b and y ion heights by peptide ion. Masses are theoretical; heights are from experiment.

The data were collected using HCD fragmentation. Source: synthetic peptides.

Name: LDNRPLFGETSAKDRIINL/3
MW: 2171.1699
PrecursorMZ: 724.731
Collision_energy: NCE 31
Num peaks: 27
132.102 500 y1
229.118 624 b2
246.145 624 y2
499.262 375 b4
515.306 500 y9^2
521.769 500 b9^2
565.830 874 y10^2
572.293 375 b10^2
596.315 375 b5
658.862 125 y12^2
709.399 500 b6
743.441 749 y6
837.465 375 y15^2
850.939 125 b15^2
856.468 500 b7
871.536 874 y7
907.481 624 b16^2
913.489 624 b8
942.573 624 y8
964.023 749 b17^2
1021.045 375 b18^2
1029.605 874 y9
1030.050 375 y18^2
1042.532 999 b9
1130.653 375 y10
1143.579 375 b10
1301.648 375 b12

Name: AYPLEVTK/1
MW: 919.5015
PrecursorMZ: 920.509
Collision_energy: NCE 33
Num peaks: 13
147.113 70 y1
235.108 110 b2
248.160 160 y2
332.160 230 b3
347.229 280 y3
445.245 80 b4
476.271 240 y4
574.287 260 b5
589.356 40 y5
673.356 130 b6
686.408 999 y6
774.403 30 b7
849.472 50 y7

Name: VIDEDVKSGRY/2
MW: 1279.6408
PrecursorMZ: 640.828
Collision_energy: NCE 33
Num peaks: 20
213.160 210 b2
305.669 20 y5^2
328.187 160 b3
355.203 70 y6^2
395.204 80 y3
412.717 60 y7^2
457.229 30 b4
477.238 200 y8^2
482.236 420 y4
534.751 500 y9^2
550.291 30 b10^2
572.256 120 b5
591.293 390 y10^2
610.331 480 y5
671.325 20 b6
709.399 390 y6
824.426 300 y7
953.469 250 y8
1068.496 999 y9
1181.580 80 y10

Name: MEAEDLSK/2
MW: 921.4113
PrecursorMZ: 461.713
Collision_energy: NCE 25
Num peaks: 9
147.113 20 y1
234.145 60 y2
261.090 440 b2
332.127 50 b3
347.229 50 y3
576.197 10 b5
591.298 90 y5
662.336 999 y6
791.378 509 y7

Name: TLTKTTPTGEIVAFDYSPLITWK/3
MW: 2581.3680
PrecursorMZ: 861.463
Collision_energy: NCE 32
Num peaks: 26
147.113 135 y1
215.139 288 b2
333.192 203 y2
434.240 474 y3
515.774 322 b10^2
547.324 203 y4
572.316 237 b11^2
621.851 68 b12^2
646.377 135 b6
657.369 85 b13^2
757.461 508 y6
788.417 68 b15^2
844.493 390 y7
901.499 135 b9
1007.556 423 y8
1018.533 51 b19^2
1019.530 34 y18^2
1030.542 999 b10
1122.583 474 y9
1125.599 85 b21^2
1143.626 372 b11
1242.694 51 b12
1269.651 576 y10
1313.731 68 b13
1340.688 356 y11
1439.757 102 y12

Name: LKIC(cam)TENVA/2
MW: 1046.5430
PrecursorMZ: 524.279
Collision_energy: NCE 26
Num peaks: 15
189.123 110 y2
242.186 130 b2
303.166 20 y3
355.270 40 b3
373.199 20 b6^2
430.221 310 b7^2
479.755 160 b8^2
515.301 80 b4
533.257 10 y5
616.349 30 b5
745.391 120 b6
806.371 20 y7
859.434 999 b7
934.466 10 y8
958.503 110 b8

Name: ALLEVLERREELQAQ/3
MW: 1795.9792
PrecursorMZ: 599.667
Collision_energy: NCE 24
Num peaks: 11
147.076 120 y1
185.128 130 b2
218.114 80 y2
298.213 30 b3
669.872 30 b11^2
685.873 30 y11^2
726.414 120 b12^2
750.394 90 y12^2
790.444 699 b13^2
806.936 300 y13^2
825.962 999 b14^2

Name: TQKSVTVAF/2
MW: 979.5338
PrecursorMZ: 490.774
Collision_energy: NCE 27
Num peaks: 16
166.086 999 y1
230.114 140 b2
237.123 769 y2
323.182 30 b6^2
336.192 30 y3
358.208 30 b3
372.716 120 b7^2
408.235 110 b8^2
437.239 20 y4
440.250 20 y8^2
445.241 20 b4
544.309 70 b5
645.357 230 b6
744.425 480 b7
751.435 180 y7
815.462 270 b8